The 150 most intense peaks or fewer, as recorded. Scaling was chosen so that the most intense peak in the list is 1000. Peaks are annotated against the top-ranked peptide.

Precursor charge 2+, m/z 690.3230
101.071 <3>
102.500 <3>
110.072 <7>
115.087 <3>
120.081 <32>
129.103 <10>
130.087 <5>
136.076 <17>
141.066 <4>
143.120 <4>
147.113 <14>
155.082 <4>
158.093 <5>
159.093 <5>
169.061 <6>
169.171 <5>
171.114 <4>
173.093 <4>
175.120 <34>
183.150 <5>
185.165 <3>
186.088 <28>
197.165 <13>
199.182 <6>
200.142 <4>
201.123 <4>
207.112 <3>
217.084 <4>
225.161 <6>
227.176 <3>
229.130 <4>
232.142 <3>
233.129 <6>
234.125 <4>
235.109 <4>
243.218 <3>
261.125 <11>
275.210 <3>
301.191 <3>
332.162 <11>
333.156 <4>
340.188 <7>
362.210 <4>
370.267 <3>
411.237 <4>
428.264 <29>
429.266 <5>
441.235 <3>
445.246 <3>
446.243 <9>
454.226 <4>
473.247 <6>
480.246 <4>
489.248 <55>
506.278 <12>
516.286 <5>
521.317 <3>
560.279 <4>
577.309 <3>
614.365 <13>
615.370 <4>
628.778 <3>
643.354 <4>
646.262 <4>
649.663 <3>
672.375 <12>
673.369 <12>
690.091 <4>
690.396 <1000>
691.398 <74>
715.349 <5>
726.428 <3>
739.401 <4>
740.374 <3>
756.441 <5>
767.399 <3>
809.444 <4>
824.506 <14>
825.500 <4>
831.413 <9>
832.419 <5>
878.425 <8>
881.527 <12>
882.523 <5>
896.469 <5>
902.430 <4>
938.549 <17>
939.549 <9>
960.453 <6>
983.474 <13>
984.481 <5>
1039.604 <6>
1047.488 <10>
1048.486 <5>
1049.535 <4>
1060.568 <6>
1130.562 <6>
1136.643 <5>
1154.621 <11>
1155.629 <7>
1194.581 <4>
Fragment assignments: 120.081 = Imm-F, 129.103 = y1-H2O, 130.087 = y1-NH3, 136.076 = Imm-Y, 147.113 = y1, 158.093 = a2, 169.061 = b2-NH3, 186.088 = b2, 333.156 = b3, 521.317 = y4, 831.413 = y6, 832.419 = y6 M+1, 960.453 = y7, 1047.488 = y8, 1048.486 = y8 M+1, 1130.562 = y9-CH4SO
Best hit: ANFSEYM[+15.9949]NFLK (prob. 0.99)
Chemical formula: C63H90N14O19S
Bond coverage: 6 of 10
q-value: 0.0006
Taxon: Saccharomyces cerevisiae
Observed mass: 1378.631 Da

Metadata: Sampled organism(s): Saccharomyces cerevisiae. The protease used was trypsin. Fragmentation by HCD.